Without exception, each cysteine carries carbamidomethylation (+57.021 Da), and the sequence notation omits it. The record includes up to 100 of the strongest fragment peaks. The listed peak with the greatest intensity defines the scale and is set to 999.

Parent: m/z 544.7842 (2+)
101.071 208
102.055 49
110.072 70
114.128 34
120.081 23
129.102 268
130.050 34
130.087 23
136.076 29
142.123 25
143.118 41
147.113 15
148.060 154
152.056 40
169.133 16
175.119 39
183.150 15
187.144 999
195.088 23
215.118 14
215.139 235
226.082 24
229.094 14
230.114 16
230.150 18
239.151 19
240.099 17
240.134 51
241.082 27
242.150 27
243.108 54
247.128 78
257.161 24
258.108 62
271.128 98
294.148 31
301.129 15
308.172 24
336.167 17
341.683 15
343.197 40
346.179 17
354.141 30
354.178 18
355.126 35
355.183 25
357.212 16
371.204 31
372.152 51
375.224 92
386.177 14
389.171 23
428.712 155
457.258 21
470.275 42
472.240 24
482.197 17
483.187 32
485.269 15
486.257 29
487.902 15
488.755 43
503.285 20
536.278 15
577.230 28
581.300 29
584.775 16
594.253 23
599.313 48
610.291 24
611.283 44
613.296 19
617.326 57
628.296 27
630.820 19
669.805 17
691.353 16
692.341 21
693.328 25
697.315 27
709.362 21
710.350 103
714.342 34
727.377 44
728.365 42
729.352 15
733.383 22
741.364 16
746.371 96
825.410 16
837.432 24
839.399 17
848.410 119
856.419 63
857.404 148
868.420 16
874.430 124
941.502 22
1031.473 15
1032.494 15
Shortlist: {"TLQENQKVE": "99%"}
Modified residues: none; Intensity explained: 62%; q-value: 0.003; Protein match: Cold shock-like protein CspA (C7S16_4078, A0AAW9D6M6); Position in protein: 41-49; Taxon: Burkholderia thailandensis; Cleavage: one end was not made by the enzyme; Order not fixed by the main ion series: T1-L2
Matched peaks:
immonium Q 101.071
immonium E 102.055
y1-H2O 130.050
y1 148.060
a2 187.144
b2 215.139
int QE-CO 230.114
int QE-H2O 240.099
int LQ 242.150
int NQ 243.108
y2 247.128
int QK 257.161
int QE 258.108
b3 343.197
int QEN-H2O 354.141
y3-H2O 357.212
int NQK 371.204
int QEN 372.152
y3 375.224
y7-H2O^2+ 428.712
int NQKV 470.275
b4 472.240
y4-H2O 485.269
y4-NH3 486.257
y4 503.285
precursor-NH3^2+ 536.278
y5-H2O 599.313
y5 617.326
b6-NH3 697.315
b6 714.342
y6-H2O 728.365
y6-NH3 729.352
y6 746.371
b7-NH3 825.410
y7-H2O 856.419
y7-NH3 857.404
y7 874.430
b8 941.502

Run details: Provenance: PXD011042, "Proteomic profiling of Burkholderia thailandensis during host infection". The study covers Homo sapiens and Burkholderia thailandensis. Sample details: extract: total lysate (input); fraction: gel band 10. The peptides come from proteins digested with trypsin. What were the spectra measured on? Q Exactive.